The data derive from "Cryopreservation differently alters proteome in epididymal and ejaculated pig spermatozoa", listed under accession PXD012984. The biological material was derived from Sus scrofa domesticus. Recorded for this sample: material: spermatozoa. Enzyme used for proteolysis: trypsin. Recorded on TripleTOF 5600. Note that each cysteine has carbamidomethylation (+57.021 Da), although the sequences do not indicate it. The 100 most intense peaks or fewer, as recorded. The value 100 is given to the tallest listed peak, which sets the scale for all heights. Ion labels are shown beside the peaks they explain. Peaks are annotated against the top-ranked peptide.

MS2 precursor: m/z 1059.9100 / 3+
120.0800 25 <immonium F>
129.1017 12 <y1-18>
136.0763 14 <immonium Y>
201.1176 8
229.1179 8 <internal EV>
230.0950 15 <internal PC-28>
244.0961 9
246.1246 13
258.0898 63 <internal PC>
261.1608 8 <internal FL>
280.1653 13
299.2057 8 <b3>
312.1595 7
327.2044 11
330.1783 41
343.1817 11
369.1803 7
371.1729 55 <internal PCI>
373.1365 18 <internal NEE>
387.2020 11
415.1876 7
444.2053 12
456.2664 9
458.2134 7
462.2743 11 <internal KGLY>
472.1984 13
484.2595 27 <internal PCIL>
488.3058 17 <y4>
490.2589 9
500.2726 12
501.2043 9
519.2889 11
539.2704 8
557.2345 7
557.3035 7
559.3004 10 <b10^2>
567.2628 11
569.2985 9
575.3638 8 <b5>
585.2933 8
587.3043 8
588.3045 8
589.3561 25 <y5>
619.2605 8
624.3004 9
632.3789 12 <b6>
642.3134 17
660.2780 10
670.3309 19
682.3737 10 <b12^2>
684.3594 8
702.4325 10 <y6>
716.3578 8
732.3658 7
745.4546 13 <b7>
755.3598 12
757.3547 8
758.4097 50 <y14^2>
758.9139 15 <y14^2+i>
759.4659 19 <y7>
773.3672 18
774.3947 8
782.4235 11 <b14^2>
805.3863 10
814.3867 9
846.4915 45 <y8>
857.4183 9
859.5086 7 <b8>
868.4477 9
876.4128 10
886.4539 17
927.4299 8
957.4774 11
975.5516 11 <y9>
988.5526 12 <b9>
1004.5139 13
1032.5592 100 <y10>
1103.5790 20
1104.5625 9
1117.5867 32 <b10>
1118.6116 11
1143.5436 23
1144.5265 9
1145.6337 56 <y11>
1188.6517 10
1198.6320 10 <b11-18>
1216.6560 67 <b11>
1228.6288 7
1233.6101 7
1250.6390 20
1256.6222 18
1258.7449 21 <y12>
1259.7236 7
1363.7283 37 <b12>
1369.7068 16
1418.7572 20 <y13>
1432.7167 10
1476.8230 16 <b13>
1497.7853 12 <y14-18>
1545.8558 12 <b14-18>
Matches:
  IKGLYGINEEVFLSVPCILGESGITDLIK - high
Modifications: only the fixed ones; Calculated monoisotopic mass: 3176.7043 Da; Source protein: L-lactate dehydrogenase (LDHAL6B, A0A0K0KW08); Precursor neutral mass: 3176.708 Da